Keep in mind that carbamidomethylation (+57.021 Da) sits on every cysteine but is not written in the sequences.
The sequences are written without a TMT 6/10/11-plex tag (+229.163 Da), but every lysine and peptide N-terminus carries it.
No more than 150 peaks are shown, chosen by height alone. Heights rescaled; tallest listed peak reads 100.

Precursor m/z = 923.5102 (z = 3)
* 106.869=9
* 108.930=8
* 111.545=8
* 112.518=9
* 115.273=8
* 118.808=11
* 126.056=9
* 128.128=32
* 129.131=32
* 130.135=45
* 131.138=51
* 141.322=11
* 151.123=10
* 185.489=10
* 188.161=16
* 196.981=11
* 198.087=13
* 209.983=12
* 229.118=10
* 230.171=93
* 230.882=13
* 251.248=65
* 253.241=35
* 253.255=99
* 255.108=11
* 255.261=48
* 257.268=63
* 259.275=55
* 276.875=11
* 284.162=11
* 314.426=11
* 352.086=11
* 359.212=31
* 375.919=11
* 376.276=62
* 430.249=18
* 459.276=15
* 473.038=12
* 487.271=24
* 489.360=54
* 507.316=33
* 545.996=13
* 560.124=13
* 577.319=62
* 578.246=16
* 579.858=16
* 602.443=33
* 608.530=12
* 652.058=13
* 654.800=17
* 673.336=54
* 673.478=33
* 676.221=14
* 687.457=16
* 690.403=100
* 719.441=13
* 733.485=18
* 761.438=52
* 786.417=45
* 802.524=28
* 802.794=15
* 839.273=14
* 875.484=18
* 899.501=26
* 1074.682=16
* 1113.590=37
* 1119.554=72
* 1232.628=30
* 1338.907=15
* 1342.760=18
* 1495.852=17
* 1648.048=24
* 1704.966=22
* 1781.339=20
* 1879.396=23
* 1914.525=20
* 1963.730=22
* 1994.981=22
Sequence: EAFLANEDLGNTLYSVEALIK
Chance of being right: 99%
Mods: only the fixed ones | Formula: C120[13C]8H204N26[15N]2O39 | Calculated mass: 2767.5050 Da | Precursor mass error: +1.4 ppm | Explained intensity: 40% | Bonds covered: 13 of 20 | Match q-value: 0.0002 | Source protein: Spectrin beta (MGAL_10B013997, A0A8B6ERW8) | Protein positions: 835-855 | Neutral mass: 2767.509 Da
Assigned peaks: 376.276 [y1]; 489.360 [y2]; 602.443 [y3]; 673.478 [y4]; 802.524 [y5]; 359.212 [b1]; 430.249 [b2]; 577.319 [b3]; 690.403 [b4]; 761.438 [b5]; 875.484 [b6]; 1119.554 [b8]; 1232.628 [b9]; 230.171 [cleaved tag]; 128.128 [tag reporter]; 129.131 [tag reporter]; 130.135 [tag reporter]; 131.138 [tag reporter]
Likely interfering peptide: EGAADLIVDLIMK [z=2] - 487.271 [b3]; 507.316 [y2]; 673.336 [b5]; 733.485 [y4]; 786.417 [b6]; 899.501 [b7]

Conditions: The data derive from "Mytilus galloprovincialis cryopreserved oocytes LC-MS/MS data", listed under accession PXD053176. Sample source (organism): Mytilus galloprovincialis. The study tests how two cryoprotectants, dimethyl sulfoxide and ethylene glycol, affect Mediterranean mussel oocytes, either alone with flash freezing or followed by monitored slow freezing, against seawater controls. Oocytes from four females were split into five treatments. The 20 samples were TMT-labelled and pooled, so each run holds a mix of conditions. Recorded for this sample: material: oocytes; multiplexed conditions: seawater control, DMSO 1.5 M, ethylene glycol 1.5 M, each cryoprotectant with flash freezing or monitored slow freezing; fraction: 5. Proteins were proteolysed with trypsin. Mass spectrometer used: LTQ Orbitrap Elite.